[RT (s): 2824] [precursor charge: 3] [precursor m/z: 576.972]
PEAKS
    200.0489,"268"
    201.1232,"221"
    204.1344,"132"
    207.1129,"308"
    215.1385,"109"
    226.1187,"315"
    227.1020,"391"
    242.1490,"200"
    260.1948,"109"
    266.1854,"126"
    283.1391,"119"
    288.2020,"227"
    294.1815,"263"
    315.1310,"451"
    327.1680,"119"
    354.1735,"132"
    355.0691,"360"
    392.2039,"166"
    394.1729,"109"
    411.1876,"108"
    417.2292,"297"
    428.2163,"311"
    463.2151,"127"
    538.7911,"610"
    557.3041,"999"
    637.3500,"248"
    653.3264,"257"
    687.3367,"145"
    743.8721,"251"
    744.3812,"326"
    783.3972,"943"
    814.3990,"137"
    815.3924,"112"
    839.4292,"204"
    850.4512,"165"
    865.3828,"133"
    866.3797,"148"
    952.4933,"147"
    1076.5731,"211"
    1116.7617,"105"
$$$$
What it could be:
#1 ANELPQPPVPEPANAGK (confidence 0.90)
Calculated mass: 1727.8842 Da
Share of listed intensity explained: 52%
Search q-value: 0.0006
Source protein: General transcription factor II-I (GTF2I, P78347)
Observed mass: 1727.894 Da
Residues whose order the peaks leave open: A1-E3, P5-Q6, P7-V9, P10-E11, P12-A15, G16-K17
What each peak is: y6 = 557.3041, y8 = 783.3972, y11²⁺ = 538.7911, b3 = 315.1310, internal-PE = 227.1020, internal-PQ = 226.1187, b4 = 428.2163, internal-PPV = 294.1815, b6 = 653.3264, y11 = 1076.5731, y8²⁺ = 392.2039, y2 = 204.1344, internal-PAN = 283.1391, b4-NH3 = 411.1876

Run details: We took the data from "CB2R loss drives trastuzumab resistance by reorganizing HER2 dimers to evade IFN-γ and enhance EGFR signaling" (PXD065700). This sample is of Homo sapiens origin. Sample conditions: strain: HEK293T; material: cells; genotype: HER2 overexpression. The protein sample was treated with trypsin for digestion. For these measurements the instrument was Q Exactive and fragmentation was done by HCD.